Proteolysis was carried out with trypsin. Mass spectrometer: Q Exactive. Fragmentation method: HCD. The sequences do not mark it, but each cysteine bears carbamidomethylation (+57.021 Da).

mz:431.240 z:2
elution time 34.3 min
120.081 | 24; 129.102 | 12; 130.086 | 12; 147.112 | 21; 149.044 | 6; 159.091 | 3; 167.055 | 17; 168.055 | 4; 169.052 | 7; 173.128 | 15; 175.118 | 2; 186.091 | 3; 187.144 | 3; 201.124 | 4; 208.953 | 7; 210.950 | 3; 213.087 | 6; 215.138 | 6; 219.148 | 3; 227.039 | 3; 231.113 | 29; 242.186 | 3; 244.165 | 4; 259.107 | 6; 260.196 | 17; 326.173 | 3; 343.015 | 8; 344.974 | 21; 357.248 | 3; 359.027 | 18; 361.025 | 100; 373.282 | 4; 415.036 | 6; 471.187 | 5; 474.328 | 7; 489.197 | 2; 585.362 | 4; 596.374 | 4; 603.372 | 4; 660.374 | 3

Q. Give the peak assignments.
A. y1 (147.11), y2 (260.20), y3 (373.28), b2 (213.09), b4 (489.20), y1-H2O (129.10), y1-NH3 (130.09), y2-H2O (242.19), b4-H2O (471.19), imm(F) (120.08)

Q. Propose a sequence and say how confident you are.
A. {"(pyro)-QTFEILK": "highly likely, 95%"}